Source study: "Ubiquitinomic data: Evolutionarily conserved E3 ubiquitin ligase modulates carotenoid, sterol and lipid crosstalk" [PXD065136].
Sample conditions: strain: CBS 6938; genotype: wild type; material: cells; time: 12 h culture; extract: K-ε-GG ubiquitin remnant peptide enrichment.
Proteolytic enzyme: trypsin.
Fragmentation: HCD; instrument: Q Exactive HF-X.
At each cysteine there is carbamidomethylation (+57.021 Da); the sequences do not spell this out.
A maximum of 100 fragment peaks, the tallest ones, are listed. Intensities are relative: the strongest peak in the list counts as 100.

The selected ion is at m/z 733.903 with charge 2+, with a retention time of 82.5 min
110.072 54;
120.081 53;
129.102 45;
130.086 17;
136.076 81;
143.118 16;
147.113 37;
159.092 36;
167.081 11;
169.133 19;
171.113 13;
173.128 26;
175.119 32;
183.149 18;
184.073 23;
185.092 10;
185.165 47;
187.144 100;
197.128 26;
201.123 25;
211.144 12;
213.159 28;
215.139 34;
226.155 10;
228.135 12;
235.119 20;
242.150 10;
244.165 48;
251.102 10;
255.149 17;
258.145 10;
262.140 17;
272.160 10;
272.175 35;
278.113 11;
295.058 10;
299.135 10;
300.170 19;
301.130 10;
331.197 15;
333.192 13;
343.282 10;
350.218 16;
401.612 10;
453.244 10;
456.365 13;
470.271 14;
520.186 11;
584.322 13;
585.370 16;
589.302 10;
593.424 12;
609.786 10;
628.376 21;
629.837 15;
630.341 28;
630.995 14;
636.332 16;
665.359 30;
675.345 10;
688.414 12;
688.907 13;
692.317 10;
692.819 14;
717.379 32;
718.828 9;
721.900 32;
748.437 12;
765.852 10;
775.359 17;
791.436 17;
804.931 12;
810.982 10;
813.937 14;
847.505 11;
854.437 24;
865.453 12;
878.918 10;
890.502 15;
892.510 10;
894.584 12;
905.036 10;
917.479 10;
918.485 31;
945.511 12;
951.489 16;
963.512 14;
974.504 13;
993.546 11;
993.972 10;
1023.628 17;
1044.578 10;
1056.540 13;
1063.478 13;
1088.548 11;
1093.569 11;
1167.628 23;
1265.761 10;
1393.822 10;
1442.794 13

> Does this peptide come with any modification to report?
No, there is none to report.

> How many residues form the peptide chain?
Number of residues: 13.

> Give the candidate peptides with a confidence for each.
WLSLLHSPSALDK (prob. 0.98)

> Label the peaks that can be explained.
110.072: Imm-H | 129.102: y1-H2O+ | 130.086: y1-NH3+ | 147.113: y1+ | 159.092: Imm-W | 262.140: y2+ | 272.175: a2+ | 300.170: b2+ | 584.322: y11++ | 630.341: y6+ | 717.379: y7+ | 854.437: y8+ | 1167.628: y11+

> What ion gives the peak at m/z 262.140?
Peak m/z 262.140 -> y2+: the last 2 residues (DK), charge 1+.

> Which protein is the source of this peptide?
Midasin (A0A0F7SRI6), residues 2076 to 2088.

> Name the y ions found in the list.
y1, y2, y6, y7, y8 and y11.

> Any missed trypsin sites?
The peptide contains none.